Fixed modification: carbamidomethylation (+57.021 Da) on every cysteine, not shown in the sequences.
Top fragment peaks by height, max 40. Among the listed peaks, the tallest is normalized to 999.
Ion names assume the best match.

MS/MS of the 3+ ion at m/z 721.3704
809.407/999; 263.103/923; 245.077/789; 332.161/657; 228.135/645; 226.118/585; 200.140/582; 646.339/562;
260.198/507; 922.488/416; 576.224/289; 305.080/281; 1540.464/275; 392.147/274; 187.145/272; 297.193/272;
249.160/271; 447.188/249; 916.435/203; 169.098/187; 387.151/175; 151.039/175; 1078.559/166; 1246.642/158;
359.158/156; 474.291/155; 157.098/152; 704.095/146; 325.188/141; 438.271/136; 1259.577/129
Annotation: y2 +LK at 260.198, y4 +DV at 474.291, y6 +GD at 646.339, y7 +Y at 809.407, y8 +L at 922.488, y10 +GV at 1078.559, b3 +[Formyl]-GVF at 332.161, b4 +D at 447.188, b5 +E at 576.224, b8 +LNL at 916.435, a2 at 157.098, internal PAG at 226.118, internal AGV at 228.135, internal NLP at 325.188, internal GDDV at 387.151, internal FDE at 392.147, internal LNLP at 438.271
Top candidate: [Formyl]-GVFDELNLPAGVLYGDDVLK [85%]
Formula: C99H152N22O32 | Precursor error: -2.3 ppm | Intensity explained: 58% | Bond coverage: 10 of 19 | Taxon: Sordaria macrospora | Observed mass: 2161.089 Da | Order taken from the database: G1-F3, L6-L8, P9-A10, G11-V12, G15-D16, D17-V18, L19-K20

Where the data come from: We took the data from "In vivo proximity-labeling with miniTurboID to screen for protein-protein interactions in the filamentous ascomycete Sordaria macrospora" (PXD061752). The sample derives from Sordaria macrospora. Recorded for this sample: material: mycelium, biotin affinity-enriched proteins; medium: Biomalt maize medium. The peptides result from digestion with trypsin. Instrument | Q Exactive HF. Fragment peaks have been charge-reduced to 1+ wherever their charge could be determined.